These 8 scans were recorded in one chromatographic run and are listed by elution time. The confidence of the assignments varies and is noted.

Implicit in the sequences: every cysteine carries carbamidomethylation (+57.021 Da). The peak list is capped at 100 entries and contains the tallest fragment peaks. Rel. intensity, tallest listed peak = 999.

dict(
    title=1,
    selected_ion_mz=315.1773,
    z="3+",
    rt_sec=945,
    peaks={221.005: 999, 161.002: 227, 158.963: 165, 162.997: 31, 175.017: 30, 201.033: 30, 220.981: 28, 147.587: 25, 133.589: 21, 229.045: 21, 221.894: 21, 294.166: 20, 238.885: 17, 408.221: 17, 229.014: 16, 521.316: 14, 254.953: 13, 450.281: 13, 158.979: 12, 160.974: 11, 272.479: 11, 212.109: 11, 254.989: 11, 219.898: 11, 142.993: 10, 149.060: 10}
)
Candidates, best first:
1) RHEAFRK - strong
Elemental formula: C41H66N16O10 | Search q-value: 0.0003 | From protein: Spectrin beta chain, non-erythrocytic 4 (SPTBN4, Q9H254) | Location: 2089-2095 | Taxon: Homo sapiens | Observed mass: 942.510 Da
Assignments:
  147.587 b2++
  212.109 b3++
  294.166 b2
  450.281 y3
  521.316 y4

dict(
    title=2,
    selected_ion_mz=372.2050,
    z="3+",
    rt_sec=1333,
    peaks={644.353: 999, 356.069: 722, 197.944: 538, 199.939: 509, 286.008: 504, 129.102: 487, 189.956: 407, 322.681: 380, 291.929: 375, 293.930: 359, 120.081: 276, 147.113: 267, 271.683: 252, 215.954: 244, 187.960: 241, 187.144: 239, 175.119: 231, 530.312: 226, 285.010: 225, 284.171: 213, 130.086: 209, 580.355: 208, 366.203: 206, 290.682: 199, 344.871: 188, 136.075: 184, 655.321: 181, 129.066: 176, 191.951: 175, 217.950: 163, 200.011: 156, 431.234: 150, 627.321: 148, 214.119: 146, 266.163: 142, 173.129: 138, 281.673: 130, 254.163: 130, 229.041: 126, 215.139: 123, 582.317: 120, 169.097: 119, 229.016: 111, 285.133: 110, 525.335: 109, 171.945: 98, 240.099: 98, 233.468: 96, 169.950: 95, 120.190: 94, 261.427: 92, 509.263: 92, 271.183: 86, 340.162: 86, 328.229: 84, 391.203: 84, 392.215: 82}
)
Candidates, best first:
1) QQTLPRPM(ox)K - strong
Elemental formula: C47H83N15O14S | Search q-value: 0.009 | From protein: Protein bassoon (BSN, Q9UPA5) | Location: 2836-2844 | Taxon: Homo sapiens | Observed mass: 1113.593 Da
Assignments:
  129.102 y1-H2O
  130.086 y1-NH3
  147.113 y1
  240.099 b2-NH3
  290.682 y5-CH4SO++
  322.681 y5++
  340.162 b3-H2O
  366.203 p-H2O+++
  391.203 y3
  580.355 y5-CH4SO
  627.321 y5-NH3
  644.353 y5

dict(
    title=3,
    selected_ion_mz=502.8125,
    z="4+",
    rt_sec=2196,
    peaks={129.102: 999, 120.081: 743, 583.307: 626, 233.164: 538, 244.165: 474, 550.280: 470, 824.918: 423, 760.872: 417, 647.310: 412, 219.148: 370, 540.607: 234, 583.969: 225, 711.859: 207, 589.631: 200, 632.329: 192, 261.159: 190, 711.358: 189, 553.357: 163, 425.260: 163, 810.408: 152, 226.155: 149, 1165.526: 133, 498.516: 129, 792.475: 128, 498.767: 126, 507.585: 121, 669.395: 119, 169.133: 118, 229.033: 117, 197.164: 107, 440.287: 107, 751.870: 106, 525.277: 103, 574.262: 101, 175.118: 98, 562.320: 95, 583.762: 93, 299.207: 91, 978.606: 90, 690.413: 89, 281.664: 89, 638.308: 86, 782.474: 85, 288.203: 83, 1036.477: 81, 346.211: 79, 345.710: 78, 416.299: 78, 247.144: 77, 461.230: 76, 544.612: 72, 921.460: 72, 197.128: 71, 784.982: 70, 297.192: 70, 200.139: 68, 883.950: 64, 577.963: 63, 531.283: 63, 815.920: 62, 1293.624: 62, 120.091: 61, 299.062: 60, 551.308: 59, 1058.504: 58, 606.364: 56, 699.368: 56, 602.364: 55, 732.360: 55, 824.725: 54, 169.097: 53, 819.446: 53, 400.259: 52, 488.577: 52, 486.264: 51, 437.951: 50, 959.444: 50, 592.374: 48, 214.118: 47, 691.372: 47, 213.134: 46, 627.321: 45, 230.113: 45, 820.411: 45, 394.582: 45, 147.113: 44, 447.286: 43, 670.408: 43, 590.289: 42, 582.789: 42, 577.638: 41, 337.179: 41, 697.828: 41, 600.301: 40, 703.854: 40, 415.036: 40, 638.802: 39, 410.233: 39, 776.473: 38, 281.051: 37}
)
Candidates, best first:
1) KPAKPPVSPKPVLTQPVPK - strong
Elemental formula: C95H162N24O23 | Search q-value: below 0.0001 | From protein: Caskin-1 (CASKIN1, Q8WXD9) | Location: 1220-1238 | Taxon: Homo sapiens | Observed mass: 2007.221 Da
Assignments:
  129.102 y1-H2O
  147.113 y1
  226.155 b2
  244.165 y2
  297.192 b3
  440.287 y4
  447.286 b13+++
  551.308 y5-NH3
  602.364 b6-NH3
  669.395 y6
  776.473 b15-NH3++
  782.474 y7
  784.982 b15++
  792.475 y15++
  978.606 y9

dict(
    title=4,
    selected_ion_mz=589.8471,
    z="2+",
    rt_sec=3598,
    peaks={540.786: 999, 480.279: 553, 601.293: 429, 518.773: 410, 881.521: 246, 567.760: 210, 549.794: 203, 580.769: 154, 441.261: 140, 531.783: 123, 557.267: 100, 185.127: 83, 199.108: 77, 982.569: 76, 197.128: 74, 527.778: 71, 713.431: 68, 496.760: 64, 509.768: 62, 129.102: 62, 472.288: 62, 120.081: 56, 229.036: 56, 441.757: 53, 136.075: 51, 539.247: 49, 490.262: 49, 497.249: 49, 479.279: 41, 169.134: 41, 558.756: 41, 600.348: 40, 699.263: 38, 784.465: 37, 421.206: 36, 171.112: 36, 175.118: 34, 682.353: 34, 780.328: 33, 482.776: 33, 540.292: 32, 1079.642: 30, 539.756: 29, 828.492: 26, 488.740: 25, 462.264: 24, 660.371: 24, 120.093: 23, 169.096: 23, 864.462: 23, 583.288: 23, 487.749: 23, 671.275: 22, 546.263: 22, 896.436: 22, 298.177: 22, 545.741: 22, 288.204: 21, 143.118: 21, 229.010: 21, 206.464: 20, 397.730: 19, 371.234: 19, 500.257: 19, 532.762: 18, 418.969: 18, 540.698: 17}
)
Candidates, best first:
1) VPTPALQPLSR - very strong
Elemental formula: C53H91N15O15 | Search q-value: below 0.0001 | From protein: Signal-induced proliferation-associated 1-like protein 2 (SIPA1L2, Q9P2F8) | Location: 1069-1079 | Taxon: Homo sapiens | Observed mass: 1177.680 Da
Assignments:
  169.134 a2
  175.118 y1
  197.128 b2
  298.177 b3
  441.261 y8++
  472.288 y4
  482.776 y9-H2O++
  600.348 y5
  713.431 y6
  784.465 y7
  881.521 y8
  982.569 y9

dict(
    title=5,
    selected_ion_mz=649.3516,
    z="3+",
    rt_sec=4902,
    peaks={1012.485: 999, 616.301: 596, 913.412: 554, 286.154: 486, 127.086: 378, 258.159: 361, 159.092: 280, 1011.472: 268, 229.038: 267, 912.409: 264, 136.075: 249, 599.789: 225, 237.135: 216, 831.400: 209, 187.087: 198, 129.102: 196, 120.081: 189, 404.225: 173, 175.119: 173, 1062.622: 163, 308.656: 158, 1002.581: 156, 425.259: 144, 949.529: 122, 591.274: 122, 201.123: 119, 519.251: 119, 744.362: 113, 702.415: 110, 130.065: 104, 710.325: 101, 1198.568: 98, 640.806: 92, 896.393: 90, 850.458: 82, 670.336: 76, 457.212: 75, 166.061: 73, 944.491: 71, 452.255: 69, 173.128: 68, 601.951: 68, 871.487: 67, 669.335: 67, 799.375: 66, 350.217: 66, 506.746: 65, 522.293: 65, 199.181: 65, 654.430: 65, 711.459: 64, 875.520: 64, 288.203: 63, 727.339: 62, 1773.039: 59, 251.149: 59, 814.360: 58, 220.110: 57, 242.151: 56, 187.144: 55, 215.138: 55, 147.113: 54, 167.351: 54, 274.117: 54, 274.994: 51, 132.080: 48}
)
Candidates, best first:
1) KLLLWGYQLSQPDAASR - very strong
Elemental formula: C89H140N24O25 | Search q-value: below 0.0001 | From protein: Zinc finger and SCAN domain-containing protein 18 (ZSCAN18, Q8TBC5) | Location: 244-260 | Taxon: Homo sapiens | Observed mass: 1945.033 Da
Assignments:
  136.075 imm(Y)
  159.092 imm(W)
  175.119 y1
  308.656 y6++
  404.225 y4
  519.251 y5
  616.301 y6
  654.430 b5
  711.459 b6
  727.339 y7-NH3
  744.362 y7
  814.360 y8-NH3
  831.400 y8
  944.491 y9
  1002.581 b8

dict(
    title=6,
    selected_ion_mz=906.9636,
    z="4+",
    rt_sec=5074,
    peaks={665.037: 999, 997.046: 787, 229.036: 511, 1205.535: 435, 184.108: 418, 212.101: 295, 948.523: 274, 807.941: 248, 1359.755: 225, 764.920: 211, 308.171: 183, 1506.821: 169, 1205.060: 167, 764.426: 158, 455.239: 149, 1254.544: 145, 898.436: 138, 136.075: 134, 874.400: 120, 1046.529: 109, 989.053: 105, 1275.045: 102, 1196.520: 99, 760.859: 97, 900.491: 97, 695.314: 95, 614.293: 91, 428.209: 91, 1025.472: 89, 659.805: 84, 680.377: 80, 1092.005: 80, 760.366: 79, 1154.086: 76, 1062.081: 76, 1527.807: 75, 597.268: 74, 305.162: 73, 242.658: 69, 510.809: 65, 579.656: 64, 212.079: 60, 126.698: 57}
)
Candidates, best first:
1) QDALWISTSSAGTGGAEPPALSPAPASPARPVSPAPGR - weak
Observed mass: 3623.825 Da
Assignments:
  428.209 b4
  597.268 b5-NH3
  614.293 b5
  665.037 y21+++
  680.377 y14++
  764.426 y16++
  807.941 y17++
  898.436 b8-NH3
  948.523 y20++
  997.046 y21++
  1359.755 y14

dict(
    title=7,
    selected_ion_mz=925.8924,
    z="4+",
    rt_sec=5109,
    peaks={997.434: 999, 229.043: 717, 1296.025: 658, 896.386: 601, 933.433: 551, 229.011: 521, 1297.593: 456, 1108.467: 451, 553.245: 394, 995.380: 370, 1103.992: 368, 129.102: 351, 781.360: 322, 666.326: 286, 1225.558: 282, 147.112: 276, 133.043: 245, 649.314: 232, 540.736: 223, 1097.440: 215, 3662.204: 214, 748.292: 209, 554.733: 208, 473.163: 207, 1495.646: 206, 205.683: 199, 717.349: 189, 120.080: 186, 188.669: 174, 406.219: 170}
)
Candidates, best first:
1) DDQNPHSSNICNISCDKFLDDDLTDDIM(ox)CVK - strong
Elemental formula: C149H234N42O60S4 | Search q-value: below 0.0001 | From protein: Alpha-lactalbumin (LALBA, P00711) | Location: 82-112 | Taxon: Bos taurus | Observed mass: 3699.540 Da
Assignments:
  120.080 imm(F)
  129.102 y1-H2O
  133.043 imm(C(cam))
  147.112 y1
  406.219 y3
  473.163 b4
  553.245 y4
  554.733 b10++
  649.314 y5-NH3
  666.326 y5
  781.360 y6
  896.386 y7
  933.433 y8-CH4SO
  995.380 b9
  997.434 y8
  1108.467 b10
  1225.558 y10
  1296.025 b22++
  1495.646 b13

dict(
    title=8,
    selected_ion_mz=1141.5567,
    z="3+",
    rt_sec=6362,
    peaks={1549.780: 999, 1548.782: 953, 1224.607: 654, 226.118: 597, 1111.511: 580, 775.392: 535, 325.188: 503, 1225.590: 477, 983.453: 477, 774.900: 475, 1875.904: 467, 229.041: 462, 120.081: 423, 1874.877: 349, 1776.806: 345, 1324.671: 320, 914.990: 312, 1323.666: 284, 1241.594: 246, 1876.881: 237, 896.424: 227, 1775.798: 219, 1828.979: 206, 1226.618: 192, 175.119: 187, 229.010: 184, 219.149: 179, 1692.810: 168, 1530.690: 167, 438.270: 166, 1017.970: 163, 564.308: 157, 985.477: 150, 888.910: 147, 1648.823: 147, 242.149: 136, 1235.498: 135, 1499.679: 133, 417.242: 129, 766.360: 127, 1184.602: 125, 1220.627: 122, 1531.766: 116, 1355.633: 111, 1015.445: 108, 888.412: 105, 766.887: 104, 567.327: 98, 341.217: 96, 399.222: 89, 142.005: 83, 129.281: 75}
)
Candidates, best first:
1) VFGCDLGEHLLNSGFEVPQVLQSCTAFIER - strong
Elemental formula: C151H232N40O47S2 | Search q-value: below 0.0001 | From protein: Rho GTPase-activating protein 32 (ARHGAP32, A7KAX9) | Location: 369-398 | Taxon: Homo sapiens | Observed mass: 3421.648 Da
Assignments:
  120.081 imm(F)
  175.119 y1
  219.149 a2
  226.118 internal PQ
  242.149 internal LQ
  325.188 internal VPQ
  341.217 internal LLN
  417.242 y3
  438.270 internal PQVL
  564.308 y4
  774.900 y13++
  888.412 b16++
  888.910 b16++ 13C
  896.424 y7
  983.453 y8
  1015.445 b9
  1111.511 y9
  1224.607 y10
  1241.594 b11
  1323.666 y11
  1324.671 y11 13C
  1355.633 b12
  1499.679 b14
  1531.766 y13-NH3
  1548.782 y13
  1549.780 y13 13C
  1775.798 b16
  1776.806 b16 13C
  1874.877 b17

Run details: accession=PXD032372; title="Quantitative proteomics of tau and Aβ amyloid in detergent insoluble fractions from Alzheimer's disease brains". The sample comes from Homo sapiens. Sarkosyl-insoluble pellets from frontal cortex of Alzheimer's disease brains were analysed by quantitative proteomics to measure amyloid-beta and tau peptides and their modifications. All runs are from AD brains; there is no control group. Sample conditions: material: frontal cortex; clinical group: Alzheimer's disease. Digest: trypsin. For these measurements the instrument was Orbitrap Eclipse and fragmentation was done by HCD.